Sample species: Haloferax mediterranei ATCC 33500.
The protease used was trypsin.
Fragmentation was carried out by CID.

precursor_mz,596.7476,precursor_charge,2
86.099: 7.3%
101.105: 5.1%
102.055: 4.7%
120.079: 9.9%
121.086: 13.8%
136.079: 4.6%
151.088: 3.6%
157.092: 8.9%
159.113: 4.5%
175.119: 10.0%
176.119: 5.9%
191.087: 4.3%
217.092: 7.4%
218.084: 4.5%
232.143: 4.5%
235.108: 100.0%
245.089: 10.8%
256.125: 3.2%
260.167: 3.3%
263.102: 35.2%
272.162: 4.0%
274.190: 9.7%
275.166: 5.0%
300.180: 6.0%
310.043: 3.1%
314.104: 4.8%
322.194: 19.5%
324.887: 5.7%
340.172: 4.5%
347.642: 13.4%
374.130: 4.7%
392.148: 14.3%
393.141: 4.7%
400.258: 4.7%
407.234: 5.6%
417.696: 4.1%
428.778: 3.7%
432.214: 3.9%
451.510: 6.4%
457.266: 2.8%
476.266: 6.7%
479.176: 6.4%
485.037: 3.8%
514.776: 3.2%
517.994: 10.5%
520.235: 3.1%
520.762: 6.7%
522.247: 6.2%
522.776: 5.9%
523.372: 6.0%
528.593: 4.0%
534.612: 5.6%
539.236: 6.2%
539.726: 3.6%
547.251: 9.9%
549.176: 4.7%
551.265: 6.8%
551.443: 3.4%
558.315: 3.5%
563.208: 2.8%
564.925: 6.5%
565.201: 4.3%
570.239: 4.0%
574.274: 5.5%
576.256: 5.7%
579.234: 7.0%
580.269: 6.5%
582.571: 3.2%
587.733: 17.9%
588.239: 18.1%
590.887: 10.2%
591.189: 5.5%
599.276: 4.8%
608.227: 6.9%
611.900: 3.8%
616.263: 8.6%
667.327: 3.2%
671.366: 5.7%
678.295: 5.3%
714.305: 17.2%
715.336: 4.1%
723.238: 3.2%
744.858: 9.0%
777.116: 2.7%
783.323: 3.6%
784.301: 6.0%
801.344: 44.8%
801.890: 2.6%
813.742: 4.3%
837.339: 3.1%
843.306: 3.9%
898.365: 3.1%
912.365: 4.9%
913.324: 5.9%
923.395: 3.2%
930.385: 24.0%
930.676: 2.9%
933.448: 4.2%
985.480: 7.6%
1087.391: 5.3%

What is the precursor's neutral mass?
That works out to 1191.481 Da: (m/z − 1.00728) × 2.

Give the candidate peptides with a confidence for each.
DFESDNYFR, probability 95%

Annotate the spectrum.
ion	m/z
y(1)	175.119
y(6)	801.344
y(7)	930.385
y(8)^2	539.236
b(2)	263.102
b(3)	392.148
b(4)	479.176
b(2)-18	245.089
b(3)-18	374.130
a(2)	235.108
p-18^2	587.733
p-17^2	588.239
internal DNY	393.141
imm. E	102.055
imm. F	120.079